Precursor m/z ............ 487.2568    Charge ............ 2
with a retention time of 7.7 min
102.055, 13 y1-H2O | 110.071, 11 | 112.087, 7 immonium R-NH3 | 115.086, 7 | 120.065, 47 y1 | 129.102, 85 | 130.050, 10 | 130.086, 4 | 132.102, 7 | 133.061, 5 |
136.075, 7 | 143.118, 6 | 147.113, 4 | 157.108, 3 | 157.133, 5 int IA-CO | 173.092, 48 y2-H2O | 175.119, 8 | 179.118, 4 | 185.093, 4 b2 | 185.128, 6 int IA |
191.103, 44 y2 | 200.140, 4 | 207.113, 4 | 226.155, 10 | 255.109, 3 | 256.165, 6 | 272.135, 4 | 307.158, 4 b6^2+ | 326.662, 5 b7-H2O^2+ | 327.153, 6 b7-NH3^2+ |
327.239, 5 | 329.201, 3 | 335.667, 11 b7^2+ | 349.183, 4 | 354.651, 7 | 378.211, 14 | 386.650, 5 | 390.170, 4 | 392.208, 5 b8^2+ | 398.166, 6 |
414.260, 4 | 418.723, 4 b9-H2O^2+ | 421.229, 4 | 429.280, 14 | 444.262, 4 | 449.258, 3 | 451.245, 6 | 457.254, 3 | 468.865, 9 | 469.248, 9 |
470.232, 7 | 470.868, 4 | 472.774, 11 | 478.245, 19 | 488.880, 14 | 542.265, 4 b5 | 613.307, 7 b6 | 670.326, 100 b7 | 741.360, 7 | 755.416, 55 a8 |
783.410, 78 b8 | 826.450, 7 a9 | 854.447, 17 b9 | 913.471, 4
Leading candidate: SPRSNAGIAT (99%)
Mods: none
Elemental formula: C39H68N14O15
Calculated monoisotopic mass: 972.4989 Da
Bond coverage: 6 of 9
Source protein: Influenza virus NS1A-binding protein (IVNS1ABP, Q9Y6Y0)
Protein positions: 594-603
Organism: Homo sapiens
Measured neutral mass: 972.499 Da
Order not fixed by the main ion series: S1-P2, R3-N5

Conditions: Derived from Homo sapiens. Recorded for this sample: strain: LP-1; material: cell line MHC class I immunopeptides; extract: sequential acetonitrile elution (mix). Measurement was carried out with no protease digestion. Instrument: Q Exactive (fragmentation by HCD).